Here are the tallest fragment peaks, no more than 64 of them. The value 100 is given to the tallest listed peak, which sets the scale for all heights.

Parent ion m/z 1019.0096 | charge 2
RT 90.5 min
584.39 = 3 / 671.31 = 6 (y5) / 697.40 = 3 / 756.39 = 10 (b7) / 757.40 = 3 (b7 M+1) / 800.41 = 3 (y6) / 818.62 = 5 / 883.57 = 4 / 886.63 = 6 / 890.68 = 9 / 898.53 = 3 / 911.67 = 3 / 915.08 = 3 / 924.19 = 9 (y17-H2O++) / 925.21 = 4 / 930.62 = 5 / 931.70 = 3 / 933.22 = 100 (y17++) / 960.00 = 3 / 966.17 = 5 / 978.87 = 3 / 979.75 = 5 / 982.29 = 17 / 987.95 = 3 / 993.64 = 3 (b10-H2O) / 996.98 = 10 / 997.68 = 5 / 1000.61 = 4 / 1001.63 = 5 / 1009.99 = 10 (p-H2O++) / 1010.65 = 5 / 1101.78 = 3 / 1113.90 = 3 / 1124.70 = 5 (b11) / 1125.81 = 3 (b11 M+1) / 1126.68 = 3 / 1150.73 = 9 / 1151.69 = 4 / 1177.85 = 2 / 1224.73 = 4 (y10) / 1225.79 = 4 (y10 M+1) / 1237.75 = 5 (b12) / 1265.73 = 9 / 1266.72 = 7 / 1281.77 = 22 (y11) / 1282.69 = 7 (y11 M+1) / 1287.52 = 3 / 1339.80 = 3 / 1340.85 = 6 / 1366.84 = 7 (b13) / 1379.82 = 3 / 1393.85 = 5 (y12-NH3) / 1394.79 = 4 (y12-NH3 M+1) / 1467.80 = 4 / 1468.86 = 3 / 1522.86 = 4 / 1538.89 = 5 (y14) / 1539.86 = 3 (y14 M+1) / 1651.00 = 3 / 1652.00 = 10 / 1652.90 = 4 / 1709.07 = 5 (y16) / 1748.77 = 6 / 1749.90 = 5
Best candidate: [+57.0215]-DRAVAGEGPTLIETMTYR
Assignment confidence: moderate
Alternative assignments: D[+57.0215]RAVAGEGPTLIETMTYR, very low
From protein: Pyruvate dehydrogenase E1 component subunit alpha (pdhA, P60089) | Protein positions: 252-269 | Species: Staphylococcus aureus | Measured neutral mass: 2036.005 Da

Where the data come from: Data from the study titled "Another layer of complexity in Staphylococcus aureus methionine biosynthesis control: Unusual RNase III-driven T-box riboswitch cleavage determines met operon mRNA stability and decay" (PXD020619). Sample origin: Staphylococcus aureus subsp. aureus str. Newman. Conditions of this sample: strain: Newman; material: cells; medium: chemically defined medium without methionine; treatment: methionine addition after methionine deprivation; dose: 10 mM methionine; time: 240 min after methionine addition; method: Orbitrap Elite, label-free. The protein sample was treated with trypsin for digestion. MS2 fragmentation method: CID. The fragment scans are low resolution (about ±0.5 m/z).